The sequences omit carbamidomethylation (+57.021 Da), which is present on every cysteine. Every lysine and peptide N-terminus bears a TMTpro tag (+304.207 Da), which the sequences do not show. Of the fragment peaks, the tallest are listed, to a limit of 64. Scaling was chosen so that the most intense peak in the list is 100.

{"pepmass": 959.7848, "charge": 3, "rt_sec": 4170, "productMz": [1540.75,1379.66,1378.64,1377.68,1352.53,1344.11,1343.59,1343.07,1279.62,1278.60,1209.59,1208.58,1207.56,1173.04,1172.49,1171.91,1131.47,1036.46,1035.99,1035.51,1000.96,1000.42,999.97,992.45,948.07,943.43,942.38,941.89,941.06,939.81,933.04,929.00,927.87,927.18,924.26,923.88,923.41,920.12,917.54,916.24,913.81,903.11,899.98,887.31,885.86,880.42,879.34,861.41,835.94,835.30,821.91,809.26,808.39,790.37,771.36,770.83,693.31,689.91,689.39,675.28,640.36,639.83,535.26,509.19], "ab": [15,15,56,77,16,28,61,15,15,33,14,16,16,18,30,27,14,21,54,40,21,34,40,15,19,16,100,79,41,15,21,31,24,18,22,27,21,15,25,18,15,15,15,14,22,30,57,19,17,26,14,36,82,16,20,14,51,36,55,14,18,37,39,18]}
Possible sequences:
1) ITGSGDNEEAVYETDIADGTCTVR: very high, 99%
PTMs: only the fixed ones; Theoretical neutral mass: 2876.3307 Da; Error: +0.7 ppm; Cleavages seen: 11 of 23; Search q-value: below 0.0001; Measured neutral mass: 2876.333 Da
Peak assignments: 535.26 is y4, 675.28 is y6-H2O, 693.31 is y6, 771.36 is b12++, 790.37 is y7-H2O, 808.39 is y7, 809.26 is y7 M+1, 835.30 is b13++ or b6, 861.41 is y8-H2O, 879.34 is y8, 880.42 is y8 M+1, 885.86 is b14++, 992.45 is y9, 999.97 is b16++, 1035.99 is b17++, 1172.49 is b20++, 1207.56 is b9, 1208.58 is y11, 1209.59 is y11 M+1, 1278.60 is b10, 1279.62 is b10 M+1, 1343.07 is b23-H2O++, 1377.68 is b11, 1378.64 is b11 M+1, 1540.75 is b12

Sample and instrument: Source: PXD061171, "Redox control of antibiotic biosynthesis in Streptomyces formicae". The material is from Streptomyces formicae. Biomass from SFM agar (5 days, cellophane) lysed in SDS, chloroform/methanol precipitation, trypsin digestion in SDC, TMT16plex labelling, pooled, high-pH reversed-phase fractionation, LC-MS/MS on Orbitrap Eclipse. Conditions of this sample: material: whole-cell biomass; medium: SFM agar; time: 5 days growth. Enzymatic digestion was performed using trypsin. The instrument was Orbitrap Eclipse, and the fragmentation method was CID. Low-resolution MS/MS; allow 0.5 m/z on fragment masses.